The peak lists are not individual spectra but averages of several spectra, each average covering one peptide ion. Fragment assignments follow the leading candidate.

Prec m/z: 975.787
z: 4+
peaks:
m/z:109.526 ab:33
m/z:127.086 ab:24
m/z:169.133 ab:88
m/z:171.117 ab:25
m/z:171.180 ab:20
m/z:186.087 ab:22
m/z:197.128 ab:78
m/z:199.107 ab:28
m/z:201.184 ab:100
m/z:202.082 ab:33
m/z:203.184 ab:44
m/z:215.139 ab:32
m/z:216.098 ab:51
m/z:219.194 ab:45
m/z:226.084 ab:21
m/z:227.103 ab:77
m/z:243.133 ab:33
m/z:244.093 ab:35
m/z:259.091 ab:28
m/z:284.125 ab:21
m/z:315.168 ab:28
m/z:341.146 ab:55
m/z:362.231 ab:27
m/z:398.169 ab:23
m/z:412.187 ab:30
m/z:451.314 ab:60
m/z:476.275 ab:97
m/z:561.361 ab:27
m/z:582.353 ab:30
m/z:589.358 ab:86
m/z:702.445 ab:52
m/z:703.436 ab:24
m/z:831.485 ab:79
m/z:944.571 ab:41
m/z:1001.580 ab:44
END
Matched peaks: 451.314 = y1 +K(itraq8); 582.353 = y2 +M; 362.231 = b1 +(itraq8)-G; 476.275 = b2 +N; 589.358 = b3 +I; 702.445 = b4 +L; 831.485 = b5 +E; 944.571 = b6 +L; 1001.580 = b7 +G; 561.361 = a3; 284.125 = internal GPE; 315.168 = internal SQV; 341.146 = internal PEN; 398.169 = internal GPEN; 412.187 = internal PENA; 703.436 = b4 isotope
Leading candidate: (itraq8)-GNILELGPENASQVILSNPVLNEGALEELMK(itraq8) (90%)
Formula: C157[13C]14H287N43[15N]2O55S; Theoretical neutral mass: 3899.1175 Da; Matched intensity: 47%; Protein match: Ferredoxin-dependent glutamate synthase 1, chloroplastic/mitochondrial (GLU1, Q9ZNZ7); Residues: 635-665; Species: Arabidopsis thaliana

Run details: The sample was prepared from Arabidopsis thaliana. Ion dissociation was performed by HCD.